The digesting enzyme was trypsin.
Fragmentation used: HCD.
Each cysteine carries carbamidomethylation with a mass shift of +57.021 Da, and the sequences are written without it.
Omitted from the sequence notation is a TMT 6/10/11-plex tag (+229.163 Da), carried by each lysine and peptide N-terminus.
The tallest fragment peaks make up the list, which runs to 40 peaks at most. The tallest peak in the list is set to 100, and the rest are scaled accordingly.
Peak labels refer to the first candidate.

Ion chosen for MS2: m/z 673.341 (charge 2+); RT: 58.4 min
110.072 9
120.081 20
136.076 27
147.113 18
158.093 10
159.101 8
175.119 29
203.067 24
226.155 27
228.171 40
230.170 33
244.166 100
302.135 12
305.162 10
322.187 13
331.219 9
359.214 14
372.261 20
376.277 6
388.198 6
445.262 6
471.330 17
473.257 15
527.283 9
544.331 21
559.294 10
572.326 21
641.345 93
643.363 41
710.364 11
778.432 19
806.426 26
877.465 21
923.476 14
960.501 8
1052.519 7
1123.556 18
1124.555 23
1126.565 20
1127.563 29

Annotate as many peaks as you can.
120.081 -> immonium F; 136.076 -> immonium Y; 158.093 -> y(1)-17; 175.119 -> y(1); 230.170 -> tag ion; 305.162 -> y(2)-17; 322.187 -> y(2); 331.219 -> a(1); 359.214 -> b(1); 445.262 -> a(2); 473.257 -> b(2); 544.331 -> a(3); 572.326 -> b(3); 641.345 -> p-64^2; 643.363 -> b(4); 710.364 -> y(6)-64; 778.432 -> a(5); 806.426 -> b(5); 877.465 -> b(6); 923.476 -> y(8)-64; 960.501 -> b(7)-64

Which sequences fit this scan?
#1 ENVAYAM(+15.99)FR: 0.99

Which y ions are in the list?
y1 and y2.

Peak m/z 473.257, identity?
m/z 473.257 corresponds to b(2), i.e. the first 2 residues (EN), charge 1+.

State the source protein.
N-alpha-acetyltransferase 40 (Naa40, Q9VAI4), residues 104 to 112.

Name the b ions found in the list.
b1, b2, b3, b4, b5 and b6.